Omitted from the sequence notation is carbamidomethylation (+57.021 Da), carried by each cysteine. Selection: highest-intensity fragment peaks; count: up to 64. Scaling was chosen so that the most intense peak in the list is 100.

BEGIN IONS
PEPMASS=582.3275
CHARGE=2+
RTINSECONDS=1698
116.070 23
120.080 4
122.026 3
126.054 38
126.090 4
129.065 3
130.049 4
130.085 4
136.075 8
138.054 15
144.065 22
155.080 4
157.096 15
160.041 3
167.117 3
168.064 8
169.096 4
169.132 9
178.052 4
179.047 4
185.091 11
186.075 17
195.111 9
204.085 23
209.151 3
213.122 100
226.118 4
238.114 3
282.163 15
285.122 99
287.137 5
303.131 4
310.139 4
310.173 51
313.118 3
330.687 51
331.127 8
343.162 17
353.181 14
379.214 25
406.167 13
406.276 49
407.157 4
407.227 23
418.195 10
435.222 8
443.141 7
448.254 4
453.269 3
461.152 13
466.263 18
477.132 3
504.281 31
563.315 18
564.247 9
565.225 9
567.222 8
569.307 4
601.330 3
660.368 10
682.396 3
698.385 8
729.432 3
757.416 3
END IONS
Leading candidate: SPPAIPPPPPPP (uncertain); alternatively PASPLPPPPPPP (outside chance)
Neutral mass: 1162.640 Da
Peak annotations under the best match: y1 (116.070), a2 (157.096), b2 (185.091), y2-18 (195.111), y2 (213.122), y3 (310.173), b4 (353.181), y4 (407.227), b5-18 (448.254), b5 (466.263), y5 (504.281), b6 (563.315), y6 (601.330), b7 (660.368), y7 (698.385), b8 (757.416)

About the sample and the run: Sample: Homo sapiens. Recorded for this sample: material: urine; clinical group: healthy; extract: endogenous peptide fraction (ultrafiltrate); fraction: fraction 3-5; method: LC-MS/MS, Q Exactive. Fragmentation by HCD.